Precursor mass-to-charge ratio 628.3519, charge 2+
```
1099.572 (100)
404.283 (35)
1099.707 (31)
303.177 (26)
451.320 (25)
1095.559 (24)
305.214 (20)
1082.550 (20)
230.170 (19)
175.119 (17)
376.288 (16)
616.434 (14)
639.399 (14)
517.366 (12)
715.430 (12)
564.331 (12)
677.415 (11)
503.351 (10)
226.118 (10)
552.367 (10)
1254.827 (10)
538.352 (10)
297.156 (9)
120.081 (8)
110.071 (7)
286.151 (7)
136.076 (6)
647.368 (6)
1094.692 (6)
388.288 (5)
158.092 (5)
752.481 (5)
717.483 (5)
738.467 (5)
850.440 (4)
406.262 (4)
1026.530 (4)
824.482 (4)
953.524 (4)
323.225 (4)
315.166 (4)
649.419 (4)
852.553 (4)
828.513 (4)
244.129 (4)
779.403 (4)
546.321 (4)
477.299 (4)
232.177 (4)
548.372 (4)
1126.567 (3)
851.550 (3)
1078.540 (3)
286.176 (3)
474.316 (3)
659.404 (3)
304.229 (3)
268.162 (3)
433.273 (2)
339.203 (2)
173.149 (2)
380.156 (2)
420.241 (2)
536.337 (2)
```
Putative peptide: (+304.21)-TASLFEQR
Match probability: 0.99
Mods: a TMTpro tag on the N-terminus | Formula: C49[13C]7H91N13[15N]2O17 | Precursor mass error: -0.0 ppm | Matched intensity: 23% | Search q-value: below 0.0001 | Protein: Myoferlin (Myof, Q69ZN7) | Position in protein: 1924-1931 | Observed mass: 1254.689 Da | Order not fixed by the main ion series: none
Ions assigned: imm. F = 120.081, y1-NH3 = 158.092, y1 = 175.119, y2-NH3 = 286.151, y2 = 303.177, intact tag = 305.214, b1 = 406.262, b2 = 477.299, a3 = 536.337, b3-H2O = 546.321, b3 = 564.331, a4 = 649.419, b4-H2O = 659.404, b4 = 677.415, y6 = 779.403, b5 = 824.482, y7 = 850.440, b6 = 953.524

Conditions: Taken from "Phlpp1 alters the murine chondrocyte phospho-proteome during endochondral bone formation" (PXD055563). Organism: Mus musculus. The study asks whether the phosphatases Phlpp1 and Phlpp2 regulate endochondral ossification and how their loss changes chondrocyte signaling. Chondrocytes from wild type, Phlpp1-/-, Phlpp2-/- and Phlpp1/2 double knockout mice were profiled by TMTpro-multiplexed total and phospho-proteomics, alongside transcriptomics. The sample: material: chondrocytes; extract: total protein (unenriched); fraction: 06. Enzymatic digestion was performed using trypsin. Run on Orbitrap Fusion Lumos.